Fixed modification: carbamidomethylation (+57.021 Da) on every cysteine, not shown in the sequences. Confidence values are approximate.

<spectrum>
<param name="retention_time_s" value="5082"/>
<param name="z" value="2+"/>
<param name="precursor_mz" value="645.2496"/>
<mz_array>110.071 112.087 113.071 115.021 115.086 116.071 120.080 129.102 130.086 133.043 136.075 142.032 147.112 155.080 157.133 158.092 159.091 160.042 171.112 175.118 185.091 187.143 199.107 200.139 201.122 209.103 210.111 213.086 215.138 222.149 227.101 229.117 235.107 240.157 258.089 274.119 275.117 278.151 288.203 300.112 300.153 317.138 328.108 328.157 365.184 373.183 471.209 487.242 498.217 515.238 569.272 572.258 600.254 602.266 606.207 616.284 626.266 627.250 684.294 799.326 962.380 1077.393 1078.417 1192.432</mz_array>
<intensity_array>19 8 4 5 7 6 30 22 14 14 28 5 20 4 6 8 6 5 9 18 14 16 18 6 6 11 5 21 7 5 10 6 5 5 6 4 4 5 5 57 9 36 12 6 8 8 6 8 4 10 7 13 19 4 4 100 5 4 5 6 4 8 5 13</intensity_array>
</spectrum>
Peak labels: y1 +K (147.11) | y2 +M (278.15) | y3 +S (365.18) | y5 +GF (569.27) | y6 +D (684.29) | y7 +D (799.33) | y8 +Y (962.38) | y10 +DD (1192.43) | b2 +PD (213.09) | b3 +D (328.11) | b5 +YD (606.21) | y1-H2O (129.10) | y1-NH3 (130.09) | a2 (185.09) | a3 (300.11) | imm(F) (120.08) | imm(Y) (136.08)
Peptide candidates:
1. PDDYDDGFSMK (secure)
Modified residues: none | Calculated mass: 1288.4918 Da | Mass error: -5.5 ppm | Share of listed intensity explained: 35% | Bonds covered: 9 of 10 | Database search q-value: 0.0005 | From protein: SWI/SNF-related matrix-associated actin-dependent regulator of chromatin subfamily E member 1 (SMARCE1, Q969G3) | Location: 179-189 | Termini: one end was not made by the enzyme | Residues whose order the peaks leave open: G7-F8

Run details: Material from Homo sapiens was analysed. The sample: strain: Expi293F; material: purified recombinant PBAF complex bound to acetylated nucleosome; treatment: DSS cross-linking with ADP-BeF3. Proteins were subjected to digestion with trypsin. The spectra come from Q Exactive, and fragmentation was by HCD.